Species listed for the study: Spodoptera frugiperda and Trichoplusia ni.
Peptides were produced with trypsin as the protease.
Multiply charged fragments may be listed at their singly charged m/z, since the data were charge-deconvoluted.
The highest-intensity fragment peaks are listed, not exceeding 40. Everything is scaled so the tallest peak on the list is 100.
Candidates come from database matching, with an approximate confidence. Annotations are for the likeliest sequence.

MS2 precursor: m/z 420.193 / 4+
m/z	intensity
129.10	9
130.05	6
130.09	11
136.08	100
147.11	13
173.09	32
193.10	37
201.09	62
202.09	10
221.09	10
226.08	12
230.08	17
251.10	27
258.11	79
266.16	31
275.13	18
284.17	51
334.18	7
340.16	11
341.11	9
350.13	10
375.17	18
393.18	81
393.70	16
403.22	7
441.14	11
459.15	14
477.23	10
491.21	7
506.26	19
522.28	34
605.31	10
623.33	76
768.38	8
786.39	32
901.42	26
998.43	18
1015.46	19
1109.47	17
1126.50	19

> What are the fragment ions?
m/z 147.11: y1 +K
m/z 284.17: y2 +H
m/z 522.28: y4 +TH
m/z 623.33: y5 +T
m/z 786.39: y6 +Y
m/z 393.70: y6++
m/z 901.42: y7 +D
m/z 1015.46: y8 +N
m/z 201.09: b2 +AE
m/z 258.11: b3 +G
m/z 129.10: y1-H2O
m/z 130.09: y1-NH3
m/z 266.16: y2-H2O
m/z 403.22: y3-H2O
m/z 605.31: y5-H2O
m/z 768.38: y6-H2O
m/z 998.43: y8-NH3
m/z 1126.50: y9-H2O
m/z 173.09: a2
m/z 193.10: int GY-CO
m/z 221.09: int GY
m/z 230.08: int ND
m/z 275.13: int HH
m/z 340.16: int TTH
m/z 350.13: int EGY
m/z 136.08: Imm-Y

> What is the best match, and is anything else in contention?
1) AEGYLENDYTTHHK, probability 0.99

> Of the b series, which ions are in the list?
b2 and b3.

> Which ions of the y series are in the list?
y1, y2, y4, y5, y6, y7 and y8.

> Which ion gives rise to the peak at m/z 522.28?
That's y4 at m/z 522.28, in other words the last 4 residues (THHK), charge 1+.